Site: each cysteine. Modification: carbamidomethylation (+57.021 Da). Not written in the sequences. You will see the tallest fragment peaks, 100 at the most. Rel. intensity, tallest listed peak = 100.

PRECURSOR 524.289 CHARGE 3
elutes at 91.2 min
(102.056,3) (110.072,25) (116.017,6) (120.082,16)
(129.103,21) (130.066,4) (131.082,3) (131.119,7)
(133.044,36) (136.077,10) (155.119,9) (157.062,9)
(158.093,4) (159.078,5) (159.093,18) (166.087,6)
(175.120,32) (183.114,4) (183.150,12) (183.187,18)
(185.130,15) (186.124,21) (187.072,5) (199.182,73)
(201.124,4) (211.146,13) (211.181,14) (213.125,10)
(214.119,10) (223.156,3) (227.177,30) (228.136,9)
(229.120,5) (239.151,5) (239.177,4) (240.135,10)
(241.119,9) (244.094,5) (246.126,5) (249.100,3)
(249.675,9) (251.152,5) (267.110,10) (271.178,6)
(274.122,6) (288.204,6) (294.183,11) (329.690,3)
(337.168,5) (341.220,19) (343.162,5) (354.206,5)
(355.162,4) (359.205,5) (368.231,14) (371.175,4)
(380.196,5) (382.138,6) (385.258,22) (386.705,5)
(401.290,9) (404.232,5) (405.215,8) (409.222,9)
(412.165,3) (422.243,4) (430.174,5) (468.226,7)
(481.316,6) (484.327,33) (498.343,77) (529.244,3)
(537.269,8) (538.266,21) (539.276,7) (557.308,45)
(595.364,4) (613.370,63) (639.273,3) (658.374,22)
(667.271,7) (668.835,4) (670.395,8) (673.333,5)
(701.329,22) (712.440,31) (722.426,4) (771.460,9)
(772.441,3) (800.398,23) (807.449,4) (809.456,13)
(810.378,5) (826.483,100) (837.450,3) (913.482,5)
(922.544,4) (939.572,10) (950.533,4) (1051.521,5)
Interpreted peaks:
mz,ion
175.120,y1
288.204,y2
401.290,y3
498.343,y4
249.675,y4^2+
658.374,y5
329.690,y5^2+
771.460,y6
159.078,b2
409.222,b4
538.266,b5
701.329,b6
800.398,b7
913.482,b8
158.093,y1-17
271.178,y2-17
481.316,y4-17
131.082,a2
673.333,a6
371.175,int(LCP)
380.196,int(IHE)
412.165,int(HEY-18)
430.174,int(HEY)
529.244,int(HEYV)
102.056,imm. E
110.072,imm. H
133.044,imm. C(cam)
136.077,imm. Y
Match: SAIHEYVLCPLIR
Confidence: near certain
Monoisotopic mass: 1569.8337 Da | Cleavages seen: 10 of 12 | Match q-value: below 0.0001 | Protein match: Dihydroorotate dehydrogenase (quinone), mitochondrial (URA9, Q874I4) | Residues the ladder does not order: S1-A2, I3-H4

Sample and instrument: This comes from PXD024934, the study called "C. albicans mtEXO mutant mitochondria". Species: Candida albicans. Conditions of this sample: material: isolated mitochondria; extract: FASP trypsin digest. The proteins underwent trypsin digestion. The peptide ions were fragmented by HCD; the mass spectrometer was LTQ Orbitrap Elite.